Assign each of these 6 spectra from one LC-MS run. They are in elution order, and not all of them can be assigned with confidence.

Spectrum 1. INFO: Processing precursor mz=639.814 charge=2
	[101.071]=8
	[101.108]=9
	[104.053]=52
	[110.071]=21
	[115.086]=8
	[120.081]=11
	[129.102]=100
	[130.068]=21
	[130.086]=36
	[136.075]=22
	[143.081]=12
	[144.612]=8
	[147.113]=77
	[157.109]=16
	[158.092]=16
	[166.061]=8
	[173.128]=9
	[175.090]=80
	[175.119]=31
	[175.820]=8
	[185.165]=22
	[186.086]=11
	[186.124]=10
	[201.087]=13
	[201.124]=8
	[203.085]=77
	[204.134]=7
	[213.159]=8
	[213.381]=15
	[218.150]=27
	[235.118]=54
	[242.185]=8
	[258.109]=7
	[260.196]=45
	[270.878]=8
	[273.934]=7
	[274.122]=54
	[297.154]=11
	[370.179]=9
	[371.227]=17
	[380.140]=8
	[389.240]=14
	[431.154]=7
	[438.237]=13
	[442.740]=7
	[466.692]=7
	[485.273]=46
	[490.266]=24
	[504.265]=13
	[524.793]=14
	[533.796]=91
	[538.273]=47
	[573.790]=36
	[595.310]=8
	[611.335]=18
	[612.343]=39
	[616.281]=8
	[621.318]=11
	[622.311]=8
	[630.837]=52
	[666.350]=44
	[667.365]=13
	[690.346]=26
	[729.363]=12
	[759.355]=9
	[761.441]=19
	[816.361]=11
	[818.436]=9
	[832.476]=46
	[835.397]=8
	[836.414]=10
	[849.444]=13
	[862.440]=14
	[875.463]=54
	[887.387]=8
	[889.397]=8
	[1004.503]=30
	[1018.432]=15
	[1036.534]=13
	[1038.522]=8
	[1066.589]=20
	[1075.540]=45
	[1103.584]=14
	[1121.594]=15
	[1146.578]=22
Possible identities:
1. MAAEGKWDELK selected as M+1	99%
Modifications: none | Monoisotopic mass: 1276.6122 Da | Cleavages seen: 10 of 10
Fragment assignments: 129.102 y1-H2O; 175.090 a2; 147.113 y1; 203.085 b2; 274.122 b3; 875.463 y7; 104.053 M immonium; 538.273 y9++; 1075.540 y9; 260.196 y2; 573.790 y10++; 130.086 y1-NH3; 1004.503 y8; 690.346 y5; 1146.578 y10; 371.227 y3-H2O; 1018.432 b9; 389.240 y3; 438.237 y7++; 504.265 y4; 101.108 K immonium; 818.436 y6; 242.185 y2-H2O; 431.154 int WDE; 258.109 int AEG

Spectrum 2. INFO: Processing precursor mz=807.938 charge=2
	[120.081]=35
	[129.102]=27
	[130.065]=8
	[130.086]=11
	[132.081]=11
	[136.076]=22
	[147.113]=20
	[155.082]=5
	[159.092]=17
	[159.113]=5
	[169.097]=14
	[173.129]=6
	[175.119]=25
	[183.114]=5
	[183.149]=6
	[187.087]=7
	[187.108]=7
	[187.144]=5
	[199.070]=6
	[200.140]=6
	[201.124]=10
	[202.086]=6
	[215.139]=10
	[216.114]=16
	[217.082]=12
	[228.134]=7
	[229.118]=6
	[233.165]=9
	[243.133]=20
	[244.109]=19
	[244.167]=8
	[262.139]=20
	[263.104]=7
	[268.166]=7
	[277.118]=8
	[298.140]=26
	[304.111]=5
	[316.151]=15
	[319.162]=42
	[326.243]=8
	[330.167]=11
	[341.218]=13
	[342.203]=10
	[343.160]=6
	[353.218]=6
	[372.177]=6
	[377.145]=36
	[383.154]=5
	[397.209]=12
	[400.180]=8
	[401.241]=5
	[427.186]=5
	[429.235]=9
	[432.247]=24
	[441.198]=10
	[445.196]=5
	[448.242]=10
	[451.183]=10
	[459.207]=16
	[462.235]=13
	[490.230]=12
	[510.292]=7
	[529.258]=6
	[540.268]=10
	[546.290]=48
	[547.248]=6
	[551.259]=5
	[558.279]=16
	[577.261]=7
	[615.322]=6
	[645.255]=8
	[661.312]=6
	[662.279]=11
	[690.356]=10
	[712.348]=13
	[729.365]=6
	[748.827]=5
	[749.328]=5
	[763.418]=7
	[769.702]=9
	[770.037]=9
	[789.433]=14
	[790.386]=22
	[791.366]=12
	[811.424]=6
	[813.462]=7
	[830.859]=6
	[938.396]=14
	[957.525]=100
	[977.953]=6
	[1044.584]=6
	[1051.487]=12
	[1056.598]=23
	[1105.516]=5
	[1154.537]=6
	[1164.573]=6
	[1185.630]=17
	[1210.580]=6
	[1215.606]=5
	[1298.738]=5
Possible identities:
1. VSELEVPAVEISDVK selected as M+1	98%
Modifications: none | Monoisotopic mass: 1612.8560 Da | Cleavages seen: 8 of 14
Fragment assignments: 957.525 y9; 129.102 y1-H2O; 298.140 b3-H2O; 1056.598 y10; 147.113 y1; 1185.630 y11; 558.279 b5; 459.207 int SELE; 316.151 b3; 789.433 y7; 169.097 b2-H2O; 397.209 int EVPA; 330.167 int SEL; 130.086 y1-NH3; 540.268 b5-H2O; 342.203 int LEV; 448.242 y4; 429.235 b4; 187.108 b2; 268.166 int VPA; 510.292 int PAVEI; 372.177 int ELE; 445.196 int EISD; 1298.738 y12; 401.241 a4; 159.113 a2

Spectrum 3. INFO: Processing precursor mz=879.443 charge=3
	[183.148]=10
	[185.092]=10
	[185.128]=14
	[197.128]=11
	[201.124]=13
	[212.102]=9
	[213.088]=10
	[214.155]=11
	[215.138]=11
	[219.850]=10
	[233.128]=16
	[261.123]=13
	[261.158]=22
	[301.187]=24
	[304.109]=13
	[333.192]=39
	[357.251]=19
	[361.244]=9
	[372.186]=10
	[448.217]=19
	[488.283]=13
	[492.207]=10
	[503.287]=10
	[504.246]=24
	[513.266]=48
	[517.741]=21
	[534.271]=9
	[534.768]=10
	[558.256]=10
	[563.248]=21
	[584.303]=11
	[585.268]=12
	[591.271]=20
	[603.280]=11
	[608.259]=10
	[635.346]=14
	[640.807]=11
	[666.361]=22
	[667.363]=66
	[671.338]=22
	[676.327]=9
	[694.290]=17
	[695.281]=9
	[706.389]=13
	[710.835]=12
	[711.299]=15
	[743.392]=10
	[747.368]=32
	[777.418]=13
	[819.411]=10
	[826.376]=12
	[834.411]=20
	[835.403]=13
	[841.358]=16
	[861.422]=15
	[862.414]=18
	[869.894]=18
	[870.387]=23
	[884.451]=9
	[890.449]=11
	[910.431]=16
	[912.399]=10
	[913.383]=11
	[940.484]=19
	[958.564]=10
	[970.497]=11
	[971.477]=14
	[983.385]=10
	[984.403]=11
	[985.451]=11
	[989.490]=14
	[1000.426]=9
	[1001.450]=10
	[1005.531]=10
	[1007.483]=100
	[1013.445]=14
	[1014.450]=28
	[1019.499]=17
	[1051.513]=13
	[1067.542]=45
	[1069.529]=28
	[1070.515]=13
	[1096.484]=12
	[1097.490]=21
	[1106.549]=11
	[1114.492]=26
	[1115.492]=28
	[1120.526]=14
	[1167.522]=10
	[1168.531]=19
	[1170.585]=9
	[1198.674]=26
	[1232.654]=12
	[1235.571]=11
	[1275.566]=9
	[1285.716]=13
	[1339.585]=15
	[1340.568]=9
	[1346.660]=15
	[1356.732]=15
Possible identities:
1. IATAMDIATEKVDGLVPYYAPDGPK selected as M+1	90%
Modifications: none | Monoisotopic mass: 2634.3251 Da | Cleavages seen: 9 of 24
Fragment assignments: 1007.483 y9; 513.266 y5; 747.368 y7; 504.246 y9++; 301.187 y3; 671.338 b13-H2O++; 910.431 y8; 185.128 b2; 585.268 b6-H2O; 584.303 y6; 1106.549 y10; 603.280 b6

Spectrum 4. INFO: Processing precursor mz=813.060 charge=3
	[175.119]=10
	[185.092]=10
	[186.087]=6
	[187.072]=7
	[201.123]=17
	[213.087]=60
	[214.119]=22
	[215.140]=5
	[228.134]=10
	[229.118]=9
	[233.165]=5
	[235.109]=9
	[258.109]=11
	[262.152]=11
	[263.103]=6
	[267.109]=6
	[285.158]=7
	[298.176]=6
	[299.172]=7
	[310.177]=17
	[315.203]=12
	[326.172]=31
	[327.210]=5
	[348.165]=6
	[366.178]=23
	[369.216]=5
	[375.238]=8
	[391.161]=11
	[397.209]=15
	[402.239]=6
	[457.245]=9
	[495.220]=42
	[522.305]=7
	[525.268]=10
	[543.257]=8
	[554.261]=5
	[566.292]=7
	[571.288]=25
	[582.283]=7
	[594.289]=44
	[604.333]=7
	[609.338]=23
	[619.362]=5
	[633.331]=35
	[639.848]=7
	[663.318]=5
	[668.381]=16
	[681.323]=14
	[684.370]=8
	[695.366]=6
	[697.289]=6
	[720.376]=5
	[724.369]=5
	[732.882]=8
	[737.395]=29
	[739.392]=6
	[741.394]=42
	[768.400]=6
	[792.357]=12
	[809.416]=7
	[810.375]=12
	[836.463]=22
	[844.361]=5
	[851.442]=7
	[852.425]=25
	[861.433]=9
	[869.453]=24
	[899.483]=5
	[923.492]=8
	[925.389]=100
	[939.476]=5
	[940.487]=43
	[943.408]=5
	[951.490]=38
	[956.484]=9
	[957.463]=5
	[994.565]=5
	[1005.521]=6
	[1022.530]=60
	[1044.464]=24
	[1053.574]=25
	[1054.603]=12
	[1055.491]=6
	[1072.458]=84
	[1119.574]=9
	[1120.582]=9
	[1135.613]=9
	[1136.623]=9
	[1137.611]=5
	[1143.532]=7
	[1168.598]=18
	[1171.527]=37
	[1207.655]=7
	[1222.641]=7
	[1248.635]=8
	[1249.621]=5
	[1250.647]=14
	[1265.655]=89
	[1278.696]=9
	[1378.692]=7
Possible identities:
1. DIHEVSEDFVPDLAQGINFYK selected as M+1	99%
Modifications: none | Monoisotopic mass: 2435.1645 Da | Cleavages seen: 17 of 20
Fragment assignments: 925.389 b8; 1265.655 y11; 1072.458 b9; 213.087 int PD; 594.289 b5; 940.487 y8; 495.220 b4; 741.394 y6; 1171.527 b10; 633.331 y11++; 326.172 int PDL; 1053.574 y9; 852.425 y7-NH3; 571.288 y4; 869.453 y7; 1044.464 a9; 366.178 b3; 1168.598 y10; 310.177 y2; 201.123 a2; 397.209 int PDLA; 681.323 b6; 792.357 b7-H2O; 525.268 int PDLAQ; 185.092 int PD-CO; 228.134 int IN; 229.118 b2; 235.109 int DF-CO; 457.245 y3; 1248.635 y11-NH3; 684.370 y5; 299.172 int QGI; 285.158 int GIN; 1143.532 a10; 566.292 a5; 186.087 int QG; 263.103 int DF; 348.165 b3-H2O; 1055.491 b19-NH3++; 267.109 int HE; 724.369 y6-NH3; 554.261 y4-NH3

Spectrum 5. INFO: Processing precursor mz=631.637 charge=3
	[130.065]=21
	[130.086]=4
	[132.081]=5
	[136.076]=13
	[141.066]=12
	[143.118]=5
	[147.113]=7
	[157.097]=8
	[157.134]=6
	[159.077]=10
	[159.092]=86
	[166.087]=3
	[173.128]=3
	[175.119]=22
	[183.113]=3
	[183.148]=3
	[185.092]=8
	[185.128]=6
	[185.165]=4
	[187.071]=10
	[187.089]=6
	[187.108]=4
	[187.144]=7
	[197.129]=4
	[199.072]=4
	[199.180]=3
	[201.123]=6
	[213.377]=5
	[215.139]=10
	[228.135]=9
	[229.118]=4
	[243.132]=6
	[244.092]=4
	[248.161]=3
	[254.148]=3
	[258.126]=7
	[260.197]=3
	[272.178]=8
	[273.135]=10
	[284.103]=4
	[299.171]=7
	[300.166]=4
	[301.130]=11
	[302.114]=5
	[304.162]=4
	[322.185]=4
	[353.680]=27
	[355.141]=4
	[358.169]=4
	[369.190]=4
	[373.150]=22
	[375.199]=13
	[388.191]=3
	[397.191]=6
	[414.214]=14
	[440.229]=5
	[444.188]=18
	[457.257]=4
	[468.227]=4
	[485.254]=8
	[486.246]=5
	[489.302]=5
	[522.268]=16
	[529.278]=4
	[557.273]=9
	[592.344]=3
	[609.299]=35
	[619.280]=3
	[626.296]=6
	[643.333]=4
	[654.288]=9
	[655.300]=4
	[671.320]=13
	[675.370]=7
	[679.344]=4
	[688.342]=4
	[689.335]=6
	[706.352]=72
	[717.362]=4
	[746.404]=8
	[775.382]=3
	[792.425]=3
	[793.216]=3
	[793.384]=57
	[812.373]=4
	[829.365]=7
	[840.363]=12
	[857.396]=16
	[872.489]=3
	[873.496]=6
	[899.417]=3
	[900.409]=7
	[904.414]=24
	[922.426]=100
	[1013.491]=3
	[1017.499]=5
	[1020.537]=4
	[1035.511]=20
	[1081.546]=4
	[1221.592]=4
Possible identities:
1. ADWALNWIESPSFAER selected as M+1	99%
Modifications: none | Monoisotopic mass: 1890.8901 Da | Cleavages seen: 14 of 15
Fragment assignments: 922.426 y8; 159.092 W immonium; 706.352 y6; 793.384 y7; 609.299 y5; 353.680 y6++; 904.414 y8-H2O; 175.119 y1; 373.150 b3; 1035.511 y9; 444.188 b4; 522.268 y4; 857.396 b7; 414.214 int LNW; 671.320 b6; 375.199 y3; 840.363 b7-NH3; 301.130 int NW; 187.071 b2; 159.077 a2; 273.135 int NW-CO; 215.139 int IE-CO; 228.135 int LN; 654.288 b6-NH3; 557.273 b5; 185.092 int SP; 485.254 int WALN; 157.097 int SP-CO; 299.171 int ALN; 258.126 int WA; 157.134 int AL-CO; 243.132 int IE; 185.128 int AL; 1017.499 y9-H2O; 302.114 int DW; 529.278 a5; 355.141 b3-H2O; 358.169 y3-NH3; 1221.592 y10; 688.342 y6-H2O; 304.162 y2; 388.191 y7-H2O++

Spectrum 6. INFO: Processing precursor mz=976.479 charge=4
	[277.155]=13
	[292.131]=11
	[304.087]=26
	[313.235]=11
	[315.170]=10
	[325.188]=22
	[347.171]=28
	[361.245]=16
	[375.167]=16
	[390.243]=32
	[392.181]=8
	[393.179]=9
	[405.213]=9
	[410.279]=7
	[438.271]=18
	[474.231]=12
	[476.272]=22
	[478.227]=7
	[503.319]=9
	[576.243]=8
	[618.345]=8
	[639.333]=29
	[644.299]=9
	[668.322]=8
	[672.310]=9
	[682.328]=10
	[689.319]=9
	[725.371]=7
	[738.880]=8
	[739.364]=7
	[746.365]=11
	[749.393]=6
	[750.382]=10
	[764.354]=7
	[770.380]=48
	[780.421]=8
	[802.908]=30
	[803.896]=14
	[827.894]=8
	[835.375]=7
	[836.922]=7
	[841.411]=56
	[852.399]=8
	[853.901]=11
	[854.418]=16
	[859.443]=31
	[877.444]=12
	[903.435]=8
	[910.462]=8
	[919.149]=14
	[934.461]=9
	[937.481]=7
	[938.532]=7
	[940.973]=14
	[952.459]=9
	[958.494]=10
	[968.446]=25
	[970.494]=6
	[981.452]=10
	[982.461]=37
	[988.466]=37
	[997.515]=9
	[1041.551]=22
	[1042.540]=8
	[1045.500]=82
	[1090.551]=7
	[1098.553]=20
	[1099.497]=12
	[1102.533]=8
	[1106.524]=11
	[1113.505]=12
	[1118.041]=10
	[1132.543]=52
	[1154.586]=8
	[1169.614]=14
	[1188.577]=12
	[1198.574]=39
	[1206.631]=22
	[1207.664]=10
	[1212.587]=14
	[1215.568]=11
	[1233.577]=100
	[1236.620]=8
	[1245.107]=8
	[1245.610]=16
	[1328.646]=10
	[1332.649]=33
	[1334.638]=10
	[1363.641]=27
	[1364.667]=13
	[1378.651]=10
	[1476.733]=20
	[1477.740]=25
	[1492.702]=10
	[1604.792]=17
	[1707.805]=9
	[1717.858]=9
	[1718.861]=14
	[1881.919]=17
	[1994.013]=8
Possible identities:
1. LLYLDMQNN(deam)KEIQLYINSPGGYVTSGFAMYDTIK selected as M+2	55%
2. LLYLDMQN(deam)NKEIQLYINSPGGYVTSGFAMYDTIK selected as M+2	35%
Fragment assignments, assuming the first: 1233.577 y11; 1045.500 y9; 841.411 y7; 1132.543 y10; 770.380 y6; 988.466 y8; 1332.649 y12; 390.243 b3; 859.443 b14++; 802.908 b13++; 639.333 y5; 1363.641 b11; 1477.740 b12 iso1; 476.272 y4; 1476.733 b12; 1604.792 b13; 375.167 int PGGY; 361.245 y3; 1718.861 b14 iso1; 940.973 b15++; 277.155 int LY; 474.231 int PGGYV; 877.444 b7; 853.901 y16++; 1215.568 y11-H2O; 292.131 int SGF; 1106.524 b9; 682.328 b11++; 1717.858 b14; 997.515 b16++; 405.213 int QLY; 393.179 int TSGF; 503.319 b4; 1994.013 b16; 618.345 b5; 392.181 int YLD; 738.880 b12++; 478.227 int YINS; 739.364 y13-H2O++; 749.393 b6

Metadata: This sample is of Maribacter sp. MAR_2009_72 origin. The study asks how particle-associated Maribacter strains degrade laminarin without a canonical polysaccharide utilization locus. Maribacter sp. MAR_2009_72 was grown on limiting casamino acids alone or with added laminarin, glucose or galactose, in triplicate cultures, and whole-cell proteomes were compared. Cells pelleted, bead-beating lysis, short SDS-PAGE run, in-gel trypsin digestion, C18 desalting; EASY-nLC 1200 with self-packed C18 column, 85 min gradient, Q Exactive HF data-dependent top 15 acquisition, label-free quantification. Experimental condition: strain: MAR_2009_72 (DSM 29384); material: cells; medium: HaHa_100V with 0.3 g/L casamino acids; treatment: galactose; dose: 2 g/L; time: harvest at OD600 0.25. Proteins were digested with trypsin. Fragmentation was carried out by HCD, with Q Exactive HF as the instrument.